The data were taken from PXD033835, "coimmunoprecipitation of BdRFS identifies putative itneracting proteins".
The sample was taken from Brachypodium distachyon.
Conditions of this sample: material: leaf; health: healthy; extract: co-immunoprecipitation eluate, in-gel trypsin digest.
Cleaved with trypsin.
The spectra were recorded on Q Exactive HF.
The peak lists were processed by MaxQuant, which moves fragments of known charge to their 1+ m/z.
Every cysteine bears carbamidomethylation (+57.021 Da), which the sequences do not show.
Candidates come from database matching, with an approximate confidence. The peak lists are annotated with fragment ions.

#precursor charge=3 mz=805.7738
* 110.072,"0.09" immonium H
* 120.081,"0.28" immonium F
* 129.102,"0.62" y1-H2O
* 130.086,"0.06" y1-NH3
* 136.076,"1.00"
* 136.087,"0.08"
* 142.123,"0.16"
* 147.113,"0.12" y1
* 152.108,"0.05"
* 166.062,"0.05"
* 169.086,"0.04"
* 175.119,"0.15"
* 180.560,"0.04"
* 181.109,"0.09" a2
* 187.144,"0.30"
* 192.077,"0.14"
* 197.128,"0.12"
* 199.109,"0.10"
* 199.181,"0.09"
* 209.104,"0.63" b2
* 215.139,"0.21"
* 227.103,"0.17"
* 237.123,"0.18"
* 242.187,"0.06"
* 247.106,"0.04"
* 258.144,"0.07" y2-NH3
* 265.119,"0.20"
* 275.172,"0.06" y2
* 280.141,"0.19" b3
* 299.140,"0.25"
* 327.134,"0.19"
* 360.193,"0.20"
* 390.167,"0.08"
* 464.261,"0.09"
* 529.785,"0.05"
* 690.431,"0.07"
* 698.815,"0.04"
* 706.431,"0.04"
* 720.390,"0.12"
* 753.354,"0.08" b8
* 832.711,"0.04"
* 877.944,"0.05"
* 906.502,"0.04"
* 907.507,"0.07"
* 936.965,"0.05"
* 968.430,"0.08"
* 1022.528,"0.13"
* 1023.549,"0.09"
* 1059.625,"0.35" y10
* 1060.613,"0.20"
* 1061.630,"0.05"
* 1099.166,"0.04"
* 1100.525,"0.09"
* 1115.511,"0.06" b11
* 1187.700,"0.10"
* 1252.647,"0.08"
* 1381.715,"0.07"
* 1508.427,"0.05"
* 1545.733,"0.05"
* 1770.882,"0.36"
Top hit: AHASTEGVTNFLKPSVAGFLLQK (probable)
Modifications: none | Molecular formula: C110H175N29O32 | Monoisotopic mass: 2414.2958 Da | Error: +1.6 ppm | Matched intensity: 31% | Bond coverage: 7 of 22 | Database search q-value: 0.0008 | Protein: Phosphoglycerate kinase (LOC100831948, I1HI25) | Protein positions: 229-251 | Precursor neutral mass: 2414.300 Da